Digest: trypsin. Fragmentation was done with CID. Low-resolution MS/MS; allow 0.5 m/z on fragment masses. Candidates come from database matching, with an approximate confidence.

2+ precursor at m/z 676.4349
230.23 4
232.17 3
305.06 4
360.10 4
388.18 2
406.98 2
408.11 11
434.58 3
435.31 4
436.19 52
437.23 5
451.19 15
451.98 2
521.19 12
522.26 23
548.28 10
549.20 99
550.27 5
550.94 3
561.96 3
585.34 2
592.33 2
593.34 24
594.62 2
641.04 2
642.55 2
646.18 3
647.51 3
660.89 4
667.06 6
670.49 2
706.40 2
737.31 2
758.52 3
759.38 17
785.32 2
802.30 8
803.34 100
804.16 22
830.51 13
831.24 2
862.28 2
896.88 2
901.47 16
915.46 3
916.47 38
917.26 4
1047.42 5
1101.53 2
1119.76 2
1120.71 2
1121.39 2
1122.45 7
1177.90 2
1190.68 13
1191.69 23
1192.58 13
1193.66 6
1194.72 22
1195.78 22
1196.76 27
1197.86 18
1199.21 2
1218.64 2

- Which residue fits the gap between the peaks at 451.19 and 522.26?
  gap=71.07; residue=alanine (A); residue mass=71.04

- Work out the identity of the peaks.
  451.19: y1 | 522.26: y2 | 593.34: y3 | 803.34: y5 | 916.47: y6 | 436.19: b1 | 549.20: b2 | 646.18: b3 | 759.38: b4 | 830.51: b5 | 901.47: b6 | 408.11: a1 | 521.19: a2 | 437.23: b1 13C | 550.27: b2 13C | 804.16: y5 13C

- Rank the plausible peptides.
  (+304.21)-MLPIAAK(+304.21)
Confidence: 99%
Alternative assignments: none in contention